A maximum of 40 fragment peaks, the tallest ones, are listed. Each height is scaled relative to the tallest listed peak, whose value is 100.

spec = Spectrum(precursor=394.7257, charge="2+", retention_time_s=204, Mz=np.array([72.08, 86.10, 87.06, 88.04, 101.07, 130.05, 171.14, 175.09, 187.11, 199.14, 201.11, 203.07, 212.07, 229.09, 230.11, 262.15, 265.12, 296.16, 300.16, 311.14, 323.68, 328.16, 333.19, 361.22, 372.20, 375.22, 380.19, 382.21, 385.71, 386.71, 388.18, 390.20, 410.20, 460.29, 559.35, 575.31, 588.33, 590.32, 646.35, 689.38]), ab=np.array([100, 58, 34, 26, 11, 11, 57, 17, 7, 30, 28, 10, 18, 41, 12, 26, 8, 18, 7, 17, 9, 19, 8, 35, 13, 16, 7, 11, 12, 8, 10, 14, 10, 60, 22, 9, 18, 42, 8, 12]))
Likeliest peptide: VVSAGDLK
Confidence in the match: 55%
Alternatives: NNVVVSR via the M+1 peak (20%)
Precursor neutral mass: 787.437 Da
What each peak is for the leading candidate: {"imm(V)": 72.08, "imm(L/I)": 86.10, "imm(D)": 88.04, "b2": 199.14, "y3": 375.22, "y6": 590.32, "y7": 689.38}

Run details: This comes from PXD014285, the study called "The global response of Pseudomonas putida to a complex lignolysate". Biological source: Pseudomonas putida KT2440. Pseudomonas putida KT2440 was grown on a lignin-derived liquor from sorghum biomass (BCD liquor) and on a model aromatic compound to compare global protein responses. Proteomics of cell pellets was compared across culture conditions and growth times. Cell pellet proteins extracted, quantified by BioRad DC assay, reduced, alkylated, trypsin digested; 20 ug peptides analysed on Agilent 1290 UHPLC coupled to 6550 iFunnel Q-TOF. Conditions of this sample: strain: KT2440; material: cell pellet; time: 10 hours. Cleaved with trypsin. The experiment used 6550 iFunnel Q-TOF LC/MS as its mass spectrometer.